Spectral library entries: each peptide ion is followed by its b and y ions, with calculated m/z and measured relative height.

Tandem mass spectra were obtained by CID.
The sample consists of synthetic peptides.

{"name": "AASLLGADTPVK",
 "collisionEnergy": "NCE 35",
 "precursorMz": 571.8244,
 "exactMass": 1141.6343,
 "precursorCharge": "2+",
 "ions": [[230.11, 6, "b3"], [246.18, 1, "y2"], [343.20, 17, "b4"], [343.23, 17, "y3"], [344.19, 3, "y7^2"], [400.73, 1, "y8^2"], [444.28, 14, "y4"], [456.28, 40, "b5"], [457.27, 9, "y9^2"], [500.79, 12, "y10^2"], [513.30, 7, "b6"], [536.31, 7, "y11^2"], [559.31, 18, "y5"], [584.34, 4, "b7"], [630.35, 14, "y6"], [687.37, 100, "y7"], [699.37, 9, "b8"], [800.41, 37, "b9"], [800.45, 37, "y8"], [897.47, 2, "b10"], [913.54, 4, "y9"], [996.54, 7, "b11"], [1000.57, 5, "y10"]]}

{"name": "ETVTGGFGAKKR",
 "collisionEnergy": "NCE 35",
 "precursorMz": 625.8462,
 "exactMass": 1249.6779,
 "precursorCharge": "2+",
 "ions": [[175.12, 2, "y1"], [231.10, 4, "b2"], [303.21, 15, "y2"], [330.17, 2, "b3"], [353.72, 4, "y6^2"], [382.23, 6, "y7^2"], [410.74, 24, "y8^2"], [431.21, 20, "b4"], [431.31, 20, "y3"], [461.27, 100, "y9^2"], [474.74, 4, "b10^2"], [502.35, 17, "y4"], [510.80, 66, "y10^2"], [538.79, 3, "b11^2"], [545.26, 4, "b6"], [559.37, 49, "y5"], [561.32, 64, "y11^2"], [692.33, 1, "b7"], [706.44, 22, "y6"], [749.35, 1, "b8"], [763.46, 39, "y7"], [820.38, 97, "b9"], [820.48, 97, "y8"], [921.53, 75, "y9"], [948.48, 3, "b10"], [1020.59, 9, "y10"], [1076.57, 33, "b11"], [1121.64, 1, "y11"]]}

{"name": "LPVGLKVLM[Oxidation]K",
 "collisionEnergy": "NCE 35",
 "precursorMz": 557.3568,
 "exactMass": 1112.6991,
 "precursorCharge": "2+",
 "ions": [[211.14, 8, "b2"], [294.15, 4, "y2"], [310.21, 4, "b3"], [354.24, 1, "b7^2"], [367.23, 6, "b4"], [374.24, 1, "y6^2"], [402.75, 2, "y7^2"], [407.23, 4, "y3"], [452.29, 26, "y8^2"], [480.32, 5, "b5"], [484.30, 3, "b9^2"], [500.81, 100, "y9^2"], [506.30, 7, "y4"], [608.41, 4, "b6"], [634.40, 11, "y5"], [707.48, 5, "b7"], [747.48, 5, "y6"], [804.50, 30, "y7"], [820.57, 10, "b8"], [903.57, 22, "y8"], [967.60, 11, "b9"], [1000.62, 3, "y9"]]}

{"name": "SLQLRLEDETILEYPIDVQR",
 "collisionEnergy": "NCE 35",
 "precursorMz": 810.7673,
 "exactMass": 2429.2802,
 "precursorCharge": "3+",
 "ions": [[259.14, 1, "y4^2"], [303.18, 2, "y2"], [329.18, 1, "b3"], [356.23, 1, "b6^2"], [364.21, 5, "y6^2"], [402.25, 4, "y3"], [442.27, 1, "b4"], [445.74, 7, "y7^2"], [478.26, 1, "b8^2"], [510.26, 1, "y8^2"], [517.27, 8, "y4"], [566.80, 5, "y9^2"], [593.31, 8, "b10^2"], [598.37, 2, "b5"], [623.35, 2, "y10^2"], [630.36, 5, "y5"], [649.85, 17, "b11^2"], [673.87, 1, "y11^2"], [706.39, 16, "b12^2"], [711.45, 4, "b6"], [727.41, 100, "y6"], [738.39, 2, "y12^2"], [770.91, 70, "b13^2"], [795.90, 7, "y13^2"], [840.49, 4, "b7"], [852.45, 56, "b14^2"], [860.43, 1, "y14^2"], [890.47, 51, "y7"], [916.97, 1, "y15^2"], [955.52, 2, "b8"], [957.51, 5, "b16^2"], [1015.03, 2, "b17^2"], [1019.52, 28, "y8"], [1051.56, 1, "y17^2"], [1064.56, 8, "b18^2"], [1084.56, 4, "b9"], [1115.59, 2, "y18^2"], [1132.60, 16, "y9"], [1185.61, 4, "b10"], [1245.68, 1, "y10"], [1298.70, 12, "b11"], [1346.73, 1, "y11"], [1411.78, 3, "b12"], [1475.77, 1, "y12"], [1540.82, 4, "b13"], [1590.80, 1, "y13"], [1703.89, 2, "b14"]]}

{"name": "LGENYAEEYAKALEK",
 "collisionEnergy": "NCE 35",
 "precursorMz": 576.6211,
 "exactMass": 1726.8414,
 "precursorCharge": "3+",
 "ions": [[171.11, 2, "b2"], [195.12, 1, "y3^2"], [276.16, 1, "y2"], [294.69, 1, "y5^2"], [300.16, 1, "b3"], [330.21, 1, "y6^2"], [389.24, 1, "y3"], [411.74, 2, "y7^2"], [414.20, 2, "b4"], [460.28, 3, "y4"], [476.26, 6, "y8^2"], [540.78, 12, "y9^2"], [576.30, 1, "y10^2"], [588.37, 2, "y5"], [648.30, 1, "b6"], [657.83, 16, "y11^2"], [659.41, 3, "y6"], [714.85, 33, "y12^2"], [726.85, 2, "b13^2"], [777.34, 1, "b7"], [779.38, 50, "y13^2"], [791.38, 2, "b14^2"], [807.89, 100, "y14^2"], [822.47, 2, "y7"], [906.38, 1, "b8"], [951.51, 1, "y8"], [1069.45, 1, "b9"], [1080.56, 1, "y9"], [1140.48, 1, "b10"], [1151.59, 1, "y10"], [1268.58, 1, "b11"], [1314.66, 1, "y11"], [1339.62, 1, "b12"], [1428.70, 1, "y12"]]}

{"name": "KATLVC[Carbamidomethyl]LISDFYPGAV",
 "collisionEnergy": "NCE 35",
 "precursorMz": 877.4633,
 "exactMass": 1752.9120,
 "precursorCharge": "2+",
 "ions": [[301.19, 1, "b3"], [343.20, 41, "y4"], [414.27, 1, "b4"], [450.27, 1, "b8^2"], [493.79, 1, "b9^2"], [506.26, 9, "y5"], [513.34, 6, "b5"], [551.30, 1, "b10^2"], [624.84, 1, "b11^2"], [653.33, 2, "y6"], [673.37, 3, "b6"], [706.37, 2, "b12^2"], [754.89, 2, "b13^2"], [768.36, 2, "y7"], [783.41, 5, "b14^2"], [786.45, 7, "b7"], [818.92, 21, "b15^2"], [855.39, 16, "y8"], [899.54, 24, "b8"], [968.47, 5, "y9"], [986.57, 4, "b9"], [1081.56, 3, "y10"], [1101.60, 5, "b10"], [1241.59, 6, "y11"], [1248.67, 11, "b11"], [1340.66, 1, "y12"], [1411.73, 100, "b12"], [1453.74, 1, "y13"], [1508.78, 1, "b13"], [1554.79, 1, "y14"], [1565.80, 1, "b14"]]}

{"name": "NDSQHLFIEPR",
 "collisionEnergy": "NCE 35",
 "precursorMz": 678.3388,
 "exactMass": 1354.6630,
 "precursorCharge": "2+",
 "ions": [[230.08, 5, "b2"], [272.17, 79, "y2"], [317.11, 2, "b3"], [331.19, 1, "y5^2"], [348.16, 1, "b6^2"], [401.21, 27, "y3"], [421.69, 1, "b7^2"], [445.17, 4, "b4"], [456.26, 13, "y7^2"], [478.24, 1, "b8^2"], [514.30, 26, "y4"], [520.29, 2, "y8^2"], [563.80, 68, "y9^2"], [582.23, 22, "b5"], [591.28, 1, "b10^2"], [621.32, 13, "y10^2"], [661.37, 100, "y5"], [695.31, 44, "b6"], [774.45, 50, "y6"], [842.38, 25, "b7"], [911.51, 54, "y7"], [955.46, 37, "b8"], [1039.57, 10, "y8"], [1084.51, 85, "b9"], [1126.60, 5, "y9"], [1181.56, 1, "b10"], [1241.63, 1, "y10"]]}

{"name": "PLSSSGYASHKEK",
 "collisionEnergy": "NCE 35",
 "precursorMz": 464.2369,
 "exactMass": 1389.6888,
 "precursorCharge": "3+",
 "ions": [[147.11, 1, "y1"], [211.14, 10, "b2"], [271.16, 1, "y4^2"], [276.16, 2, "y2"], [298.18, 1, "b3"], [314.67, 2, "y5^2"], [350.19, 2, "y6^2"], [385.21, 1, "b4"], [404.25, 1, "y3"], [431.72, 3, "y7^2"], [460.24, 1, "y8^2"], [472.24, 1, "b5"], [503.75, 3, "y9^2"], [529.26, 2, "b6"], [541.31, 3, "y4"], [547.27, 5, "y10^2"], [558.28, 3, "b11^2"], [590.78, 100, "y11^2"], [622.80, 8, "b12^2"], [628.34, 4, "y5"], [647.33, 25, "y12^2"], [692.33, 2, "b7"], [699.38, 3, "y6"], [763.36, 1, "b8"], [850.39, 1, "b9"], [862.44, 1, "y7"], [919.46, 1, "y8"], [987.45, 1, "b10"], [1006.50, 1, "y9"], [1093.53, 1, "y10"]]}

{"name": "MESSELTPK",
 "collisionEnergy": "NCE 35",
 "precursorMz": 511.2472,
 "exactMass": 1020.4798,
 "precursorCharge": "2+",
 "ions": [[147.11, 1, "y1"], [244.17, 9, "y2"], [261.09, 31, "b2"], [294.17, 1, "y5^2"], [337.69, 1, "y6^2"], [345.21, 11, "y3"], [348.12, 4, "b3"], [381.21, 1, "y7^2"], [435.15, 1, "b4"], [445.73, 1, "y8^2"], [458.30, 4, "y4"], [564.20, 2, "b5"], [587.34, 3, "y5"], [674.37, 9, "y6"], [677.28, 5, "b6"], [761.40, 100, "y7"], [778.33, 4, "b7"], [875.38, 1, "b8"], [890.45, 15, "y8"]]}

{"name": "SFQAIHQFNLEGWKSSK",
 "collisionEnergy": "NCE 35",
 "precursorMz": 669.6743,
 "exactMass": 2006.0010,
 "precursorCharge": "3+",
 "ions": [[225.14, 1, "y4^2"], [234.14, 2, "y2"], [235.11, 15, "b2"], [318.18, 2, "y5^2"], [321.18, 10, "y3"], [346.69, 9, "y6^2"], [363.17, 10, "b3"], [411.21, 6, "y7^2"], [434.20, 19, "b4"], [449.27, 9, "y4"], [467.75, 13, "y8^2"], [480.24, 10, "b8^2"], [537.26, 19, "b9^2"], [547.29, 11, "b5"], [593.80, 31, "b10^2"], [598.31, 10, "y10^2"], [635.35, 18, "y5"], [658.33, 27, "b11^2"], [662.34, 13, "y11^2"], [684.35, 8, "b6"], [692.37, 52, "y6"], [730.87, 86, "y12^2"], [779.88, 5, "b13^2"], [787.41, 50, "y13^2"], [812.40, 8, "b7"], [821.42, 43, "y7"], [822.93, 80, "y14^2"], [887.44, 100, "b15^2"], [930.96, 10, "b16^2"], [934.50, 13, "y8"], [959.47, 11, "b8"], [960.49, 8, "y16^2"], [1048.54, 7, "y9"], [1073.52, 14, "b9"], [1186.60, 5, "b10"], [1195.61, 4, "y10"], [1315.64, 3, "b11"], [1323.67, 2, "y11"], [1372.66, 2, "b12"], [1460.73, 1, "y12"], [1558.74, 2, "b13"]]}

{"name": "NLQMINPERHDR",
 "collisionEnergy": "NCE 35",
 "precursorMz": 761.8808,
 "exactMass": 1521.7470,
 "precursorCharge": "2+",
 "ions": [[228.13, 3, "b2"], [290.15, 2, "y2"], [356.19, 17, "b3"], [405.20, 3, "y6^2"], [427.20, 14, "y3"], [462.23, 3, "y7^2"], [487.23, 26, "b4"], [518.77, 3, "y8^2"], [583.31, 25, "y4"], [584.29, 9, "y9^2"], [600.32, 10, "b5"], [617.31, 7, "b10^2"], [648.32, 8, "y10^2"], [674.82, 6, "b11^2"], [704.86, 8, "y11^2"], [712.35, 4, "y5"], [714.36, 9, "b6"], [809.40, 7, "y6"], [811.41, 1, "b7"], [923.44, 10, "y7"], [940.46, 9, "b8"], [1036.53, 2, "y8"], [1096.56, 13, "b9"], [1167.57, 2, "y9"], [1233.62, 4, "b10"], [1295.63, 1, "y10"], [1348.64, 100, "b11"]]}